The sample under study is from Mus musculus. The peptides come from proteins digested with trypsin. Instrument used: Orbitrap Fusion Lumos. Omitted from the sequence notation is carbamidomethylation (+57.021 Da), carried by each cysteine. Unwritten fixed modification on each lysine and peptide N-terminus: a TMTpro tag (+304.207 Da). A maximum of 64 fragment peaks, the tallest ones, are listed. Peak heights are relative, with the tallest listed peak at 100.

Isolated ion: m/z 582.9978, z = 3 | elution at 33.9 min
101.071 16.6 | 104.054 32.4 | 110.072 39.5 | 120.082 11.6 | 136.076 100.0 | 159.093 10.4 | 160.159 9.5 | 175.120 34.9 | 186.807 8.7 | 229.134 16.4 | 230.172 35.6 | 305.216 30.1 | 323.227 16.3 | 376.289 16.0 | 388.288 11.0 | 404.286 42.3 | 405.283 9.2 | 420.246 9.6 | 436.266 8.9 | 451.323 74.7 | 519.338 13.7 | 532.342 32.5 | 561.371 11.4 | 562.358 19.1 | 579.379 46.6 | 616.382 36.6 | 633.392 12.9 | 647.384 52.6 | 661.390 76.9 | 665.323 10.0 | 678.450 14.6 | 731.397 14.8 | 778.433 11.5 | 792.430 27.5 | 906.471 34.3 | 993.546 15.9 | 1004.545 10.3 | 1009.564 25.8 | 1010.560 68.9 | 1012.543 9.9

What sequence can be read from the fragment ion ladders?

Given a precursor m/z of 582.9978 and a charge of 3+, the neutral mass equals 1745.972 Da.

For the y series, read from the C-terminus and start from water plus a proton (19.018):
y1 451.323: +432.305 = K(+304.21)
y2 579.379: +128.056 = Q
y3 678.450: +99.071 = V
MH+ minus the last y ion: 1068.53 = a gap, left open

b series | from N-terminus | start H+ (1.007):
b1 404.286: +403.279 = V with the terminal +304.21
b2 532.342: +128.056 = Q
b3 661.390: +129.048 = E
b4 792.430: +131.040 = M
b5 906.471: +114.041 = N

Between the cleavages of b 906.471 and y 678.450, by the precursor mass: 163.07 = Y

Match: VQEMNYVQK, calculated mass 1745.963 Da.

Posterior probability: 0.99
Marked peaks: 101.071 Imm-Q, 104.054 Imm-M, 136.076 Imm-Y, 305.216 whole tag, 376.289 a1, 404.286 b1, 451.323 y1, 532.342 b2, 561.371 y2-18, 562.358 y2-17, 579.379 y2, 633.392 a3, 661.390 b3, 678.450 y3, 792.430 b4, 906.471 b5